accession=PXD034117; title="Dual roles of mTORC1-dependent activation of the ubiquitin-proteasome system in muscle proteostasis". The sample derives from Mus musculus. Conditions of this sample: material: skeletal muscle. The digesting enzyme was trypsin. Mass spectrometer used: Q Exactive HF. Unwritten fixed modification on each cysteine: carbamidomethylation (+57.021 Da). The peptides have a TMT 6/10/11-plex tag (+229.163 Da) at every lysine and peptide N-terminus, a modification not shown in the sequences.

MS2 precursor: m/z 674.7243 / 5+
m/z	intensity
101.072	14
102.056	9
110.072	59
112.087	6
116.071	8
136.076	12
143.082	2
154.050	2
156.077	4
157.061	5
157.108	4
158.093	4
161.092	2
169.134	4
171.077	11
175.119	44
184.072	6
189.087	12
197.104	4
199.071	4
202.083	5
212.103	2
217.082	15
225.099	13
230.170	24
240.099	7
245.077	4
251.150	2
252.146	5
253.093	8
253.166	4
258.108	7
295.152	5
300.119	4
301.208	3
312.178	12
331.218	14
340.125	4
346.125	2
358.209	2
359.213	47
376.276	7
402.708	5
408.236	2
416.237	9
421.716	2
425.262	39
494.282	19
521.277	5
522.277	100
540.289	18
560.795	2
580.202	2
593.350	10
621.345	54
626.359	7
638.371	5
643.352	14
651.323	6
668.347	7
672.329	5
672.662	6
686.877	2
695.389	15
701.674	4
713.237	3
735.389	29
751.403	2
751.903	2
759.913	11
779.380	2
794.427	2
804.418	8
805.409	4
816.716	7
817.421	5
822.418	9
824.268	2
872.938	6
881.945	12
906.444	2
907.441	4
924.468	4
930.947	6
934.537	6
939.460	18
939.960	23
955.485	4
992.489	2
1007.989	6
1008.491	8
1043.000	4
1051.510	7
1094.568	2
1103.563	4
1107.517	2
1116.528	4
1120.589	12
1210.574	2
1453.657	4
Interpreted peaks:
175.119  y1 +R
312.178  y2 +H
425.262  y3 +L
540.289  y4 +D
668.347  y5 +Q
924.468  y7 +QQ
1120.589  y9 +PV
560.795  y9++
695.389  y11++ +IR
759.913  y12++ +E
817.421  y13++ +D
881.945  y14++ +E
939.460  y15++ +D
1007.989  y16++ +H
672.329  y16+++
1051.510  y17++ +S
359.213  b1 +E
522.277  b2 +Y
621.345  b3 +V
735.389  b4 +N
822.418  b5 +S
157.108  y1-H2O
158.093  y1-NH3
295.152  y2-NH3
408.236  y3-NH3
651.323  y5-NH3
779.380  y6-NH3
907.441  y7-NH3
1103.563  y9-NH3
686.877  y11-NH3++
751.403  y12-NH3++
872.938  y14-H2O++
930.947  y15-NH3++
1043.000  y17-NH3++
1107.517  y18-NH3++
906.444  b6-NH3
992.489  b7-H2O
331.218  a1
494.282  a2
593.350  a3
794.427  a5
161.092  ST-CO internal
171.077  ST-H2O internal
184.072  NS-H2O internal
189.087  ST internal
197.104  SH-CO internal
199.071  SE-H2O internal
202.083  NS internal
217.082  SE internal
225.099  SH internal
245.077  DE internal
251.150  LH internal
253.093  HD internal
340.125  SHD internal
346.125  SEE internal
101.072  imm. Q
102.056  imm. E
110.072  imm. H
112.087  imm. R-NH3
136.076  imm. Y
230.170  intact tag
672.662  y16+++ isotope
751.903  y12-NH3++ isotope
939.960  y15++ isotope
1008.491  y16++ isotope
Candidate: EYVNSTSEESHDEDEIRPVQQQDLHR 99%
Elemental formula: C137[13C]4H218N41[15N]O54; Share of listed intensity explained: 83%; Cleavages seen: 19 of 25; Source protein: Outer mitochondrial transmembrane helix translocase (Atad1, Q9D5T0); Position in protein: 313-338; Taxon: Mus musculus; Observed mass: 3368.585 Da; Residues the ladder does not order: T6-E9, I16-R17, P18-V19